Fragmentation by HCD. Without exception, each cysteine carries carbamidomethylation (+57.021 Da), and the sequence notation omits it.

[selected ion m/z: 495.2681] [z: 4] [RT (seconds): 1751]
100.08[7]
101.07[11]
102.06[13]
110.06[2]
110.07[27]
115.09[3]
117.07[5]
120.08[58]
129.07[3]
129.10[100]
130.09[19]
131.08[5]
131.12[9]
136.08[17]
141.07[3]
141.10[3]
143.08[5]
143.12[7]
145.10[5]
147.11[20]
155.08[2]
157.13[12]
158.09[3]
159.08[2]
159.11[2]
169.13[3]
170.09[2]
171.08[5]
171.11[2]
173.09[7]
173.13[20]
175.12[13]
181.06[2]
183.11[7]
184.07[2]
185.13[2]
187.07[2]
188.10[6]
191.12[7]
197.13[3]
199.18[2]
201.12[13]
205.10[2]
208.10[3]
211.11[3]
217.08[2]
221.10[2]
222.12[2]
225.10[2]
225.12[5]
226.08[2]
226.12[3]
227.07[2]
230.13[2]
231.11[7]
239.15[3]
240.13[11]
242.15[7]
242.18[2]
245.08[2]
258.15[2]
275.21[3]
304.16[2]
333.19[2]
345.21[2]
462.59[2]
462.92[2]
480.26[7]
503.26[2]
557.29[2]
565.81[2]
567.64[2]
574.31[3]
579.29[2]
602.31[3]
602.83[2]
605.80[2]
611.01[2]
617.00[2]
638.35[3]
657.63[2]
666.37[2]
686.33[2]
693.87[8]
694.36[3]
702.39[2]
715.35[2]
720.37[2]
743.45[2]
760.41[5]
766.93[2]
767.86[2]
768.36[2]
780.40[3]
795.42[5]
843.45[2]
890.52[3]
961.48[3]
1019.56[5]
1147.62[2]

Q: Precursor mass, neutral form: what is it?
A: The m/z less the proton mass (1.00728), all multiplied by 4, is 1977.043 Da.

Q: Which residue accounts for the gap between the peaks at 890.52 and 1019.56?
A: Measured gap 129.04 versus residue mass 129.04: a match to glutamate (E).

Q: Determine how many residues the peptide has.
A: The peptide has 16 residues.

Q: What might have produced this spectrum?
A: IQFADQKQEFNKRPTK - 99%

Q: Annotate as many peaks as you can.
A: imm(Q) = 101.07; imm(E) = 102.06; imm(F) = 120.08; y1-H2O = 129.10; y1-NH3 = 130.09; y1 = 147.11; b2-NH3 = 225.12; b2 = 242.15; y3 = 345.21; b8++ = 480.26; y9-NH3++ = 565.81; y9++ = 574.31; y10++ = 638.35; y11-NH3++ = 693.87; y11++ = 702.39; y6 = 743.45; y13++ = 795.42; y7 = 890.52; y8 = 1019.56; y9 = 1147.62

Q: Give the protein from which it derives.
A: Adenosylhomocysteinase 3 (AHCYL2, Q96HN2), residues 123 to 138.

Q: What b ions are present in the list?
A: b2 and b8.